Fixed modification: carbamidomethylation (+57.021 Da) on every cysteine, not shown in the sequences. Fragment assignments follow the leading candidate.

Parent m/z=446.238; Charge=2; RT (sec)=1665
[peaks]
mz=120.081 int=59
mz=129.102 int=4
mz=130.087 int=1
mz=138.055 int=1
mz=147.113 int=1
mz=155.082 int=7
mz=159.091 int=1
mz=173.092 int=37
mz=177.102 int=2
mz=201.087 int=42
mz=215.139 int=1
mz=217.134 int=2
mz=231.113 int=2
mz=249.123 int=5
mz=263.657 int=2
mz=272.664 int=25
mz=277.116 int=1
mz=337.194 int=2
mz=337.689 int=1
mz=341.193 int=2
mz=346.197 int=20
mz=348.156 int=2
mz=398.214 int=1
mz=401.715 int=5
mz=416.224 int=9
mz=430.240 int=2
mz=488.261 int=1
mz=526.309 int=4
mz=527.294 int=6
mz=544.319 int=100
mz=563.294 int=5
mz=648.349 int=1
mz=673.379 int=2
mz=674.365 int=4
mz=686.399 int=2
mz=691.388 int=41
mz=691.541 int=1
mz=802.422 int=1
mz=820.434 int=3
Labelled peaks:
y(1)+: 147.113
y(5)+: 544.319
y(5)++: 272.664
y(6)+: 691.388
y(6)++: 346.197
y(7)+: 820.434
b(2)+: 201.087
b(3)+: 348.156
y(1)-H2O+: 129.102
y(1)-NH3+: 130.087
y(4)-NH3+: 430.240
y(5)-H2O+: 526.309
y(5)-NH3+: 527.294
y(5)-H2O++: 263.657
y(6)-H2O+: 673.379
y(6)-NH3+: 674.365
y(6)-H2O++: 337.194
y(6)-NH3++: 337.689
y(7)-H2O+: 802.422
y(7)-H2O++: 401.715
a(2)+: 173.092
int EF-CO: 249.123
int EF: 277.116
int PSR: 341.193
int PSRG: 398.214
int FPSR: 488.261
imm. F: 120.081
Call: AEFPSRGK
Reliability: 98%
Lower-ranked matches: none close
Monoisotopic mass: 890.4610 Da; Share of listed intensity explained: 91%; Bonds covered: 4 of 7; Source protein: Fibrinogen alpha chain (FGA, P02671); Protein positions: 568-575; Species: Homo sapiens; Neutral mass: 890.461 Da; Cleavage: one end was not made by the enzyme

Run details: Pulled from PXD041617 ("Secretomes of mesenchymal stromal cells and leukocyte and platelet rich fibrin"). Species of origin: Homo sapiens. Sample details: material: L-PRF conditioned medium; extract: conditioned medium, 3 kDa ultrafiltration. Enzymatic digestion was performed using trypsin. Fragment spectra were generated by HCD and measured on LTQ Orbitrap Elite.